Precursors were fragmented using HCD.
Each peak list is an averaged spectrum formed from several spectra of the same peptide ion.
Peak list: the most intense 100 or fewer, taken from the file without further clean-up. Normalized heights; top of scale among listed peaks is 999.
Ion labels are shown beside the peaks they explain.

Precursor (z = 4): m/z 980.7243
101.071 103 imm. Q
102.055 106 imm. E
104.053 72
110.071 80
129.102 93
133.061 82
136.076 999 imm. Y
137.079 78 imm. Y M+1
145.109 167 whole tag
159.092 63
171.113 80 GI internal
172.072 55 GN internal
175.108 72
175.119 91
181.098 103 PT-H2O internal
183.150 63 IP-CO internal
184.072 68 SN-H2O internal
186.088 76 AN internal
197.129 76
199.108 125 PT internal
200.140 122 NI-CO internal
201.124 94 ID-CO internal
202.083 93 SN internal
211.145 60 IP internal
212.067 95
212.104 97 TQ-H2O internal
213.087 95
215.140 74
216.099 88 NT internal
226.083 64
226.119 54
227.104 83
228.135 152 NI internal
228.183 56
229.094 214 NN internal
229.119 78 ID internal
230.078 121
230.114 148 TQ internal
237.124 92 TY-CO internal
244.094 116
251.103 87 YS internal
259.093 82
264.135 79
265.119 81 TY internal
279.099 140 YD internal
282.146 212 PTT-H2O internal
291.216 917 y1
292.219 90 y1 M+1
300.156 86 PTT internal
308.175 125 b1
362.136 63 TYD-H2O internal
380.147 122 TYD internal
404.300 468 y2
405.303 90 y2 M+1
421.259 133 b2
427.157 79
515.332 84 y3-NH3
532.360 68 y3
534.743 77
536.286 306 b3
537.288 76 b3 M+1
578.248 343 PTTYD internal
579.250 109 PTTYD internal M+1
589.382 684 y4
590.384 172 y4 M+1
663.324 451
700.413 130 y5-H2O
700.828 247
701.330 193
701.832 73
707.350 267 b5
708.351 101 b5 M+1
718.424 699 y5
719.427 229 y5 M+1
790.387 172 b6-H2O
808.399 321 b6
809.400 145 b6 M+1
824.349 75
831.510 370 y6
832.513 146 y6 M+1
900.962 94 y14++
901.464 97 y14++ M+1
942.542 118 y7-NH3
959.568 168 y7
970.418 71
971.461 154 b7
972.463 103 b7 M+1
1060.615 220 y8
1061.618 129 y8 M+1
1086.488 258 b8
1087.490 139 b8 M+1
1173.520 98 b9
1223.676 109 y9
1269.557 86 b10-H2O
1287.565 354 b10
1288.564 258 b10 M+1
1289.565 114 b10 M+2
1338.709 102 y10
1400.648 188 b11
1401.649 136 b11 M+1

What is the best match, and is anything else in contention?
[iTRAQ4plex]-YIDGNTYDSNIYSANNGIPTTYDYTQIEGQLK[iTRAQ4plex] (very high)

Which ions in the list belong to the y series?
y1, y2, y3, y4, y5, y6, y7, y8, y9, y10 and y14.